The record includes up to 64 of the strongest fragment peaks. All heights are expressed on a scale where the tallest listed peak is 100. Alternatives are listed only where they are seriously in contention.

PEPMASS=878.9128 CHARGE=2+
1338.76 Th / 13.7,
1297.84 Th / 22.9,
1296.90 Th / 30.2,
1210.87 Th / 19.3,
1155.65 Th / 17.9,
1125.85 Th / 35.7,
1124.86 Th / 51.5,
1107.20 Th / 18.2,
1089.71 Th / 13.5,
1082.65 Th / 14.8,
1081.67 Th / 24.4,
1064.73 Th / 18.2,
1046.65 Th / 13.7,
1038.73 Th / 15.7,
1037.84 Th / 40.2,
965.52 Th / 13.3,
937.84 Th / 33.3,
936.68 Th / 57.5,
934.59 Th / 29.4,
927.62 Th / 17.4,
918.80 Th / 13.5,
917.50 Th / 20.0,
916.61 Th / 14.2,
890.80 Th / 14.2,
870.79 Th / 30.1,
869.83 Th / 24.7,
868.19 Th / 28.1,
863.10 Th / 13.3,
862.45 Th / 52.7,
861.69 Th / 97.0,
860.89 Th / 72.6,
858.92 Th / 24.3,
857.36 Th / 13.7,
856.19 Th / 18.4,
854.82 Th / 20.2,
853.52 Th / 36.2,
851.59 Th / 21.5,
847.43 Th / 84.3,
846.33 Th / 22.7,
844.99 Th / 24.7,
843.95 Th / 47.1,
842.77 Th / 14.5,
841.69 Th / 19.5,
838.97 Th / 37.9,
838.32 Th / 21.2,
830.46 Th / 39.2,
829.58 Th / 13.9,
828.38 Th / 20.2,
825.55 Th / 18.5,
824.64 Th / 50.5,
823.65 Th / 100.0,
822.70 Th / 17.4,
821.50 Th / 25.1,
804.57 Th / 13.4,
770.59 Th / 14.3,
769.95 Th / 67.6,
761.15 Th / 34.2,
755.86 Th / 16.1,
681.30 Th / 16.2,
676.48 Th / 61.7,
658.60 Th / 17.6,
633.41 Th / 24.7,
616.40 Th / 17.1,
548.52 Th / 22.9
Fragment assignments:
mz,ion
548.52,y5
676.48,y6 +Q
823.65,y7 +F
936.68,y8 +L
1037.84,y9 +T
1124.86,y10 +S
1296.90,y12 +GD
633.41,b6
821.50,b8 +ST
934.59,b9 +L
1081.67,b10 +F
616.40,b6-NH3
916.61,b9-H2O
917.50,b9-NH3
824.64,y7 13C
937.84,y8 13C
1038.73,y9 13C
1082.65,b10 13C
1125.85,y10 13C
1297.84,y12 13C
Suggested sequence: AM[Oxidation]QNGDSTLFQQTATK (almost certain)
Molecular formula: C72H117N21O28S
Precursor mass error: +0.7 ppm
Backbone bonds with an ion: 7 of 15
Neutral mass: 1755.811 Da
Order taken from the database: A1-N4, G5-D6, Q12-K16

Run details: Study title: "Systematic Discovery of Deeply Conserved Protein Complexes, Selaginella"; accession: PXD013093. Organism of origin: Selaginella moellendorffii. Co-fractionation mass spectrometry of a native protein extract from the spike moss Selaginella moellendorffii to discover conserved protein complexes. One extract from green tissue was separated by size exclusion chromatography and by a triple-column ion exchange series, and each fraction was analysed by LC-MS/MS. The sample: run type: fraction series; material: green tissue; extract: native protein extract, size exclusion chromatography; fraction: SEC fraction 06. Proteins were subjected to digestion with trypsin. Instrument used: Orbitrap Fusion Lumos. MS2 resolution: low (0.5 m/z tolerance).